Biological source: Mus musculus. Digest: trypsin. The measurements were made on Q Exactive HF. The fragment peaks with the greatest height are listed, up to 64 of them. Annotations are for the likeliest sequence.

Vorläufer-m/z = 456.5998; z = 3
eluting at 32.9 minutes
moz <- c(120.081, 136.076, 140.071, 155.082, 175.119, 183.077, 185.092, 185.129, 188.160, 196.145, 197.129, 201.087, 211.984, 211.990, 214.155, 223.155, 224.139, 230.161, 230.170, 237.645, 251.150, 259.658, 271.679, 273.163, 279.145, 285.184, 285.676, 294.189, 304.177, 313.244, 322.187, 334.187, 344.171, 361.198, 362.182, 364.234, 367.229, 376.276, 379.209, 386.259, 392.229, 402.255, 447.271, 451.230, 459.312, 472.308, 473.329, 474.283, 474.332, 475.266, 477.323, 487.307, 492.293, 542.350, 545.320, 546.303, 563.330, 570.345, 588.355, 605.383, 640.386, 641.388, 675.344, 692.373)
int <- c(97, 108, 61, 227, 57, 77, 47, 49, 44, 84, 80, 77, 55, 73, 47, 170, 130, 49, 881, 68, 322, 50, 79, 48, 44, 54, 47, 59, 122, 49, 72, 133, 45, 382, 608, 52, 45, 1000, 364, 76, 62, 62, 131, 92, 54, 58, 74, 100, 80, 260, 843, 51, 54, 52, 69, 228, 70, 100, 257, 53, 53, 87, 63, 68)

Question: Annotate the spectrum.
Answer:
y1 +K[TMT6plex] 376.276
y2 +T 477.323
y3 +Q 605.383
b3 +QLH 379.209
b4 +L 492.293
b5 +A 563.330
b6 +E 692.373
y2-H2O 459.312
y2-H2O^2 230.161
y3-NH3 588.355
y3-H2O^2 294.189
b2-H2O 224.139
b3-H2O 361.198
b3-NH3 362.182
b4-H2O 474.283
b4-NH3 475.266
b4-H2O^2 237.645
b5-H2O 545.320
b5-NH3 546.303
b5-H2O^2 273.163
b6-NH3 675.344
a2 214.155
int AE-H2O 183.077
int LA 185.129
int AE 201.087
int LH-CO 223.155
int LH 251.150
int HLA 322.187
int LHL 364.234
int HLAE 451.230
tag ion 230.170

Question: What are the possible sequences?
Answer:
  QLHLAEAQTK[TMT6plex] [0.99]

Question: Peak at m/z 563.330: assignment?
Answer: The ion b5 accounts for m/z 563.330: the first 5 residues (QLHLA), charge 1+.